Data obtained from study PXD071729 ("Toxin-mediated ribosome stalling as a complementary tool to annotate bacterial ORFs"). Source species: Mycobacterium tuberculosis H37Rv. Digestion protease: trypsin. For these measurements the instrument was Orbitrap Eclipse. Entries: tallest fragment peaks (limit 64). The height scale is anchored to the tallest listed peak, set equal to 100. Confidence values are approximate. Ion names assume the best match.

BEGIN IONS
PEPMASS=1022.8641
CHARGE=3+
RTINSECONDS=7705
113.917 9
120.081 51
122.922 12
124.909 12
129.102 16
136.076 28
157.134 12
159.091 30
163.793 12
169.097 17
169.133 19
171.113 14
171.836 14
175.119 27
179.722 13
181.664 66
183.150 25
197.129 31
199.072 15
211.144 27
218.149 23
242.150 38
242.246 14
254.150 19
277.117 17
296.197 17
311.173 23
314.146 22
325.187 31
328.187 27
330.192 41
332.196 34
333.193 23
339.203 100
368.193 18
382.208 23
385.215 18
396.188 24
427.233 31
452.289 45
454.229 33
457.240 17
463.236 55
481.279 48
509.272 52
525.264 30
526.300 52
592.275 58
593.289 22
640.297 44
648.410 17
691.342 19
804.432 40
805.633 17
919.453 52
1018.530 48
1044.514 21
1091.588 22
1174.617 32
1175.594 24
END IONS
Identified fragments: 339.203 = internal PIQ, 592.275 = y5+, 463.236 = y4+, 509.272 = b6-NH3+, 919.453 = y8+, 526.300 = b6+, 120.081 = F immonium, 1018.530 = y9+, 452.289 = internal PIQL, 804.432 = y7+, 242.150 = b3+, 332.196 = y3+, 454.229 = internal PVGAE, 1174.617 = y11+, 427.233 = b5+, 325.187 = internal PVGA, 328.187 = internal VDL, 382.208 = internal NAVP, 218.149 = y2+, 314.146 = internal GANA, 691.342 = y6+, 254.150 = internal PVG, 648.410 = internal PIQLPV, 129.102 = y1-H2O+, 171.113 = b2+
Proposed peptide: LGANAVPIQLPVGAEADFEGVVDLVEMNAK
Match confidence: 0.90
Share of listed intensity explained: 53%; Bonds covered: 13 of 29; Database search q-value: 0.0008